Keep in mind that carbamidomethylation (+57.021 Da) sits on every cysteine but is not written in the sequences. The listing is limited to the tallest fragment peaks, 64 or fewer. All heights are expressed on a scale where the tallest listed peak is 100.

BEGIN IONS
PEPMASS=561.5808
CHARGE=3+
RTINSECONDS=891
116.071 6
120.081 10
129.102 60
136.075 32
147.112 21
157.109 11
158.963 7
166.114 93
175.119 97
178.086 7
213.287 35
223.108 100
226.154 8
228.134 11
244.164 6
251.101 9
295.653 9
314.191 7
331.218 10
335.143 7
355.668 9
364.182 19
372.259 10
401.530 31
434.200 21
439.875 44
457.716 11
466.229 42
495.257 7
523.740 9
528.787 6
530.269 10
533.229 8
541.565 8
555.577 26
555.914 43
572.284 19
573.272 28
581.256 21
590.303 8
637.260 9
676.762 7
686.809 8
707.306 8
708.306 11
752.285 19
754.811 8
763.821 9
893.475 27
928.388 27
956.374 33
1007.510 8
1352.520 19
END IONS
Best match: SYDDRDGFHGSDRR, 98%
Formula: C68H99N25O26
Monoisotopic mass: 1681.7193 Da
Precursor error: +0.7 ppm
Explained intensity: 66%
Bond coverage: 8 of 13
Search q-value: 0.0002
Observed mass: 1681.721 Da
Order taken from the database: S1-Y2, D4-R5, G7-F8, G10-D12
Ions assigned: 120.081 -> imm(F); 136.075 -> imm(Y); 157.109 -> y1-H2O; 166.114 -> y2++; 175.119 -> y1; 223.108 -> a2; 251.101 -> b2; 295.653 -> y5++; 314.191 -> y2-NH3; 331.218 -> y2; 355.668 -> y6-NH3++; 364.182 -> y6++; 439.875 -> y11+++; 457.716 -> y8-NH3++; 466.229 -> y8++; 523.740 -> y9++; 555.577 -> p-H2O+++; 555.914 -> p-H2O+++ isotope; 572.284 -> y5-H2O; 573.272 -> y5-NH3; 590.303 -> y5; 637.260 -> b5; 676.762 -> b12++; 708.306 -> y12-NH3++; 752.285 -> b6; 754.811 -> b13++; 956.374 -> b8; 1352.520 -> b12

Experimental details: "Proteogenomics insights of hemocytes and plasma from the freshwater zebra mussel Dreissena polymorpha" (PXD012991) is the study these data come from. The sample was prepared from Dreissena polymorpha. The proteins were cleaved with trypsin. Instrument | Q Exactive.